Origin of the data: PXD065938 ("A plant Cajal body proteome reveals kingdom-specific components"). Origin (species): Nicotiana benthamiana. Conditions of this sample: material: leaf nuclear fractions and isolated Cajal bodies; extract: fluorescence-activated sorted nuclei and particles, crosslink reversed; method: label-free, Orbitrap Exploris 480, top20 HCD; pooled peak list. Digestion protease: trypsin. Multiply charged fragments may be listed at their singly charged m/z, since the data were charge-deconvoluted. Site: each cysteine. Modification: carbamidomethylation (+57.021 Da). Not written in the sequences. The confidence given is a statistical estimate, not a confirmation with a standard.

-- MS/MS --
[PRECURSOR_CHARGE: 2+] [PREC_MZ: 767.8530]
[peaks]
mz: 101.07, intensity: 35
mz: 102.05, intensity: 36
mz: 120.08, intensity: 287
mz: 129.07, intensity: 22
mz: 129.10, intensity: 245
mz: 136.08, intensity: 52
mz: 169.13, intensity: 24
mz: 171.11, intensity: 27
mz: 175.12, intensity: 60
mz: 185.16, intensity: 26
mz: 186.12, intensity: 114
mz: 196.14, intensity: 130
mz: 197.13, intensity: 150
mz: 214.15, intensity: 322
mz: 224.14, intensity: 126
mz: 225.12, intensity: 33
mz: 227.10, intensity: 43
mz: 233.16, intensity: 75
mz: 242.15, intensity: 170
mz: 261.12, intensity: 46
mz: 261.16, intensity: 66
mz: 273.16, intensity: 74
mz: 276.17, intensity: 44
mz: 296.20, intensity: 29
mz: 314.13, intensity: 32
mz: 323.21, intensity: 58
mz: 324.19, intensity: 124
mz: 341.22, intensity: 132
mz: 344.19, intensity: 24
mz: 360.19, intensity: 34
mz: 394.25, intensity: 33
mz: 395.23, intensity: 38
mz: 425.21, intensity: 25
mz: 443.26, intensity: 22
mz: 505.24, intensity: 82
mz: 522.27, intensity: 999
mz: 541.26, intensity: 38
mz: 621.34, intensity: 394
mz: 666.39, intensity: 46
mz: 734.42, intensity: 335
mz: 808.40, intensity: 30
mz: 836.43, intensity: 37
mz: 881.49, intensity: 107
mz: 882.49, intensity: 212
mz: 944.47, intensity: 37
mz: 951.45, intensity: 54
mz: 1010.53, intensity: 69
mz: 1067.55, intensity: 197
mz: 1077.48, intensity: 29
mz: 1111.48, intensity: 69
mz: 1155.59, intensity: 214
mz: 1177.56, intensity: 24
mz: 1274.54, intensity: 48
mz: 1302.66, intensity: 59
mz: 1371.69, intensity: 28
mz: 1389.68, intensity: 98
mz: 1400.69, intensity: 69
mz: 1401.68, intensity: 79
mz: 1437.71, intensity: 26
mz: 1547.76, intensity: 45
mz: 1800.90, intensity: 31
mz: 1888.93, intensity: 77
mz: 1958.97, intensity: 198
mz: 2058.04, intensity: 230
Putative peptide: FLYCDGQLFDTR
Est. probability: 0.90
Modified residues: only the fixed ones | Formula: C69H99N17O21S | Error: -0.5 ppm | Explained intensity: 12% | Cleavages seen: 6 of 11 | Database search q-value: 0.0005 | Measured neutral mass: 1533.691 Da
Fragment ions: 175.12 = y1, 276.17 = y2, 836.43 = y7, 951.45 = y8, 1111.48 = y9, 1274.54 = y10, 261.16 = b2, 233.16 = a2, 101.07 = Imm-Q, 120.08 = Imm-F, 136.08 = Imm-Y